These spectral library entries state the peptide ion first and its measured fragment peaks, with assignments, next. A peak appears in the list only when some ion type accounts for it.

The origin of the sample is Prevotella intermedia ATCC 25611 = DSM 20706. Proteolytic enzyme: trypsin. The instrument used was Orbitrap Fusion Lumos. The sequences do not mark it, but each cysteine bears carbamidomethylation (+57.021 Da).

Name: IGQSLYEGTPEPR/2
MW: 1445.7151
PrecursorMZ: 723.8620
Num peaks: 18
101.071 31 imm. Q
129.115 11 imm. R
136.075 53 imm. Y
143.118 24 a2
171.113 27 b2
175.118 27 y1
272.172 40 y2
299.172 23 b3
329.181 41 internal QSL
498.267 42 y4
656.334 57 y6
714.861 24 prec-H2O^2
785.378 57 y7
932.439 46 b9-NH3
948.440 100 y8
1061.525 28 y9
1062.535 30 y9+i
1148.558 51 y10
ID confidence: very strong, 99%

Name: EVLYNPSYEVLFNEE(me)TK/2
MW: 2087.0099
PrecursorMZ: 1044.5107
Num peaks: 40
129.102 6 y1-H2O
136.075 41 imm. Y
147.113 5 y1
185.092 5 internal PS
185.165 4 internal VL-CO
201.123 43 a2
211.107 14 b2-H2O
213.159 5 internal VL
216.097 18 internal NE-CO
229.118 86 b2
244.093 9 internal NE
248.161 5 y2
249.160 21 internal LY-CO
277.154 19 internal LY
278.113 21 internal YN
293.113 5 internal YE
324.191 26 b3-H2O
342.202 45 b3
373.208 7 y3-H2O
391.197 16 internal LYN
391.221 7 y3
392.181 6 internal YEV
477.197 24 internal PSYE
505.265 5 b4
576.266 15 internal PSYEV
619.307 6 b5
634.304 32 y5
689.348 14 internal PSYEVL
735.363 10 y12^2
781.372 46 y6
894.455 44 y7
993.523 24 y8
1122.566 23 y9
1285.625 22 y10
1372.661 20 y11
1451.707 12 y12-H2O
1452.689 12 y12-NH3
1469.713 100 y12
1583.758 22 y13
1746.814 11 y14
ID confidence: strong, 90%

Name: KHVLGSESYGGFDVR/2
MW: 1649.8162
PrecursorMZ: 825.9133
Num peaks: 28
101.107 2 a1
110.071 33 imm. H
175.118 14 y1
209.139 33 internal HV-CO
237.134 31 internal HV
249.135 4 b2-NH3
266.161 27 b2
274.187 100 y2
337.234 4 a3
347.218 12 b3-H2O
348.203 6 b3-NH3
350.217 8 internal HVL
365.229 25 b3
389.211 4 y3
478.313 14 b4
650.325 5 y6
761.867 27 y14^2
762.368 30 y14^2+i
813.388 5 y7
817.408 9 prec-NH3^2
900.420 17 y8
1029.463 10 y9
1116.495 14 y10
1173.514 72 y11
1286.598 98 y12
1377.641 16 b13
1385.667 64 y13
1522.719 7 y14
ID confidence: very strong, 99%